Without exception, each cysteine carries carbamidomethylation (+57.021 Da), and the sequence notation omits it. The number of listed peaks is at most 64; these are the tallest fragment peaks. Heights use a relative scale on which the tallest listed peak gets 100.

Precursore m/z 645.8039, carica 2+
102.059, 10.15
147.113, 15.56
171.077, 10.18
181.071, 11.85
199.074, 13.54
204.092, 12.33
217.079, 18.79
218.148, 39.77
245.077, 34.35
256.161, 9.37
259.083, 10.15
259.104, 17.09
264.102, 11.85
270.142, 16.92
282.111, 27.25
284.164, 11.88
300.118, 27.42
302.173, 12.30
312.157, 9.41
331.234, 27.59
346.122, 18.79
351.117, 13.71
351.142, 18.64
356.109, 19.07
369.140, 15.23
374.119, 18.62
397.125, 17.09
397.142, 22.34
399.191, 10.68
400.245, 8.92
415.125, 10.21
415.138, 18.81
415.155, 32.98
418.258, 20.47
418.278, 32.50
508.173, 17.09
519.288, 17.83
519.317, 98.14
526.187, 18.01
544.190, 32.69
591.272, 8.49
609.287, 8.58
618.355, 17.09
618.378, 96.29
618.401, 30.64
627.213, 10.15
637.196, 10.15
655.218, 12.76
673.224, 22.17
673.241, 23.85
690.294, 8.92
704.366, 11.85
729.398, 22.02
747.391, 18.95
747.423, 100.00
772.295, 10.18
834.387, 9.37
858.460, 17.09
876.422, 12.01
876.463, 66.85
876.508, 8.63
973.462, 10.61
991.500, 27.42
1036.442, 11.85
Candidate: [Gln->pyro-Glu]-QSTDEEVTSLAK - 0.99
Intensity explained: 60% | Bond coverage: 10 of 11 | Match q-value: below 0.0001 | Protein: Transcription elongation factor A protein 1 (TCEA1, P23193) | Residues: 56-67 | Taxon: Homo sapiens | Measured neutral mass: 1289.593 Da
Fragment annotation: 147.113 [y(1)], 218.148 [y(2)], 331.234 [y(3)], 418.258 [y(4)], 519.317 [y(5)], 618.378 [y(6)], 747.423 [y(7)], 876.463 [y(8)], 991.500 [y(9)], 199.074 [b(2)], 300.118 [b(3)], 415.138 [b(4)], 544.190 [b(5)], 673.224 [b(6)], 772.295 [b(7)], 858.460 [y(8)-H2O], 282.111 [b(3)-H2O], 397.142 [b(4)-H2O], 526.187 [b(5)-H2O], 655.218 [b(6)-H2O], 171.077 [a(2)], 217.079 [int. TD], 245.077 [int. DE], 346.122 [int. TDE], 356.109 [int. DEE-H2O], 374.119 [int. DEE]

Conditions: The sample originates from Homo sapiens. Experimental condition: material: induced pluripotent stem cells; strain: 32R1-P32. Cleavage enzyme: trypsin. The instrument in this experiment was TripleTOF 5600.